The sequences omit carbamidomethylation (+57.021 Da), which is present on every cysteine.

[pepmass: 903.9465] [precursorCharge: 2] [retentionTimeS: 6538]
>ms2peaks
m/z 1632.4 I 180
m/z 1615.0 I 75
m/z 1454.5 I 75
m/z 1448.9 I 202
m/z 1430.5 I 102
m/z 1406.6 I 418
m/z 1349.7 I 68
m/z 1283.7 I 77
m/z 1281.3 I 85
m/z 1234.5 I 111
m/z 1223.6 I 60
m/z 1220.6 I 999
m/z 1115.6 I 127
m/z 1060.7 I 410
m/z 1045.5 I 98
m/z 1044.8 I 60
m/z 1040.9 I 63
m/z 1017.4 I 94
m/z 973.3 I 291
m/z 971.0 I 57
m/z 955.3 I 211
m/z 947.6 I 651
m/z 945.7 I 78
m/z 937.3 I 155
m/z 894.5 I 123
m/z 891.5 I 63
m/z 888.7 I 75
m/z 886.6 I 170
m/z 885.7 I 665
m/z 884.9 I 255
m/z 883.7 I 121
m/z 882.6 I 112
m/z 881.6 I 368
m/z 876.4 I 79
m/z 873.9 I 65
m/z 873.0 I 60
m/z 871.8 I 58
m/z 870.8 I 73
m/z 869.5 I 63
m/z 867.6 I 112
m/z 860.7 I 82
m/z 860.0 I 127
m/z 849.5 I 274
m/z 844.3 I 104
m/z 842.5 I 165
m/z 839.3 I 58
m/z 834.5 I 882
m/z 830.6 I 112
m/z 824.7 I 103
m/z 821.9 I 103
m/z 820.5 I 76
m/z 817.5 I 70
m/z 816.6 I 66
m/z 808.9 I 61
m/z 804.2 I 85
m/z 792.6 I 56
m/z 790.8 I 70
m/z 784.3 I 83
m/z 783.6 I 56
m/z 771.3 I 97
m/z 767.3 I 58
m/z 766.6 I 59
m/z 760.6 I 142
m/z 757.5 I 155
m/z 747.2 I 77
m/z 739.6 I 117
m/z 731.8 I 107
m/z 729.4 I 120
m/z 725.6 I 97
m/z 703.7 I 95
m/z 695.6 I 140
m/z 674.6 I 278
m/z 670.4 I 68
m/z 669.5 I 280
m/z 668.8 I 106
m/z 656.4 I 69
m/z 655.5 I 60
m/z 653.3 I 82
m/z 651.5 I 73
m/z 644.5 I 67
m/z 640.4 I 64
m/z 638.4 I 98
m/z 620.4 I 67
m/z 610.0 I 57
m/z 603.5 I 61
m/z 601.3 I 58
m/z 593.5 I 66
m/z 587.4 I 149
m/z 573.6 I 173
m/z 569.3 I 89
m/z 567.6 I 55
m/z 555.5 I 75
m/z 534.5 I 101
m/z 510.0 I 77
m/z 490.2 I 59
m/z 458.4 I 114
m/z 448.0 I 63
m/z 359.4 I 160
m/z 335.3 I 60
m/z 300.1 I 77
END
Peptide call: TGELWCLICTDVLAR
Match probability: 0.99
Explained intensity: 41%
Backbone bonds with an ion: 10 of 14
Protein match: ATP-dependent RNA helicase ROK1 (ROK1, P45818)
Residues: 420-434
Protein's organism: Saccharomyces cerevisiae
Observed mass: 1805.878 Da
Residues the ladder does not order: T1-E3, L13-R15
Fragment assignments: 359.4 = y3, 458.4 = y4, 555.5 = y5-H2O, 569.3 = b5-H2O, 573.6 = y5, 587.4 = b5, 674.6 = y6, 729.4 = b6-H2O, 747.2 = b6, 760.6 = y12²⁺, 817.5 = y7-NH3, 834.5 = y7, 842.5 = b7-H2O, 860.7 = b7, 945.7 = a8, 947.6 = y8, 1060.7 = y9, 1115.6 = b9-H2O, 1220.6 = y10, 1234.5 = b10, 1349.7 = b11, 1406.6 = y11, 1448.9 = b12, 1615.0 = b14-H2O

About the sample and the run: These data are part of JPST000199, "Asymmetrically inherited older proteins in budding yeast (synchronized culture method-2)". The origin of the sample is Saccharomyces cerevisiae. Sample details: run type: fraction series; material: daughter cells; time: one synchronized cell cycle from virgin G1 cells; fraction: 3. The enzyme used for digestion was trypsin. Instrument = LTQ Orbitrap. The fragment scans are low resolution (about ±0.5 m/z).